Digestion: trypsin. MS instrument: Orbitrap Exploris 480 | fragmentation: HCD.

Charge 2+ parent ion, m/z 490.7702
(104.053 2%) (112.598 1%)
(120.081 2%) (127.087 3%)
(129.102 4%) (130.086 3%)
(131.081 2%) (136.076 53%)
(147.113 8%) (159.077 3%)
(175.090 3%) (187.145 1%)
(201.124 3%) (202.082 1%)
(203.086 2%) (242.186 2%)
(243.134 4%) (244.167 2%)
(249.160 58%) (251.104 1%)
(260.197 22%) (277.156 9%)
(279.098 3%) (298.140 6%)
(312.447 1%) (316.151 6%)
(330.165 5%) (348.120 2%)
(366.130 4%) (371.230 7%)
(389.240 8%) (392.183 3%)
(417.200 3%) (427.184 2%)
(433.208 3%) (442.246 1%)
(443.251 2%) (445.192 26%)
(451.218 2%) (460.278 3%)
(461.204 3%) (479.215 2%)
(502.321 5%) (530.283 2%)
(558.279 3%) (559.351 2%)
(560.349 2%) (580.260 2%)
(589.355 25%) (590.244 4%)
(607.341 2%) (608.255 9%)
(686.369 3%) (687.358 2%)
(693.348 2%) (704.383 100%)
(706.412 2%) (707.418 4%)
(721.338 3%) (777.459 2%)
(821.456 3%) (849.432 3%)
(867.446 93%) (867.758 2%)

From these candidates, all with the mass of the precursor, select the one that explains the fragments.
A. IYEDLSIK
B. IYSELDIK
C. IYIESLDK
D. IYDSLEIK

Answer: D
Matched b and y ions stand at 6 for A, 6 for B, 4 for C and 11 for D.

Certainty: 99%
Annotated peaks: 129.102 -> y1-H2O, 130.086 -> y1-NH3, 136.076 -> imm Y, 147.113 -> y1, 201.124 -> internal SL, 242.186 -> y2-H2O, 243.134 -> internal LE, 249.160 -> a2, 251.104 -> internal YD-CO, 260.197 -> y2, 277.156 -> b2, 279.098 -> internal YD, 298.140 -> internal DSL-H2O, 316.151 -> internal DSL, 330.165 -> internal SLE, 348.120 -> internal YDS-H2O, 366.130 -> internal YDS, 371.230 -> y3-H2O, 389.240 -> y3, 392.183 -> b3, 443.251 -> internal SLEI, 445.192 -> internal DSLE, 451.218 -> a4, 461.204 -> b4-H2O, 479.215 -> b4, 502.321 -> y4, 589.355 -> y5, 686.369 -> y6-H2O, 687.358 -> y6-NH3, 693.348 -> a6, 704.383 -> y6, 721.338 -> b6, 849.432 -> y7-H2O, 867.446 -> y7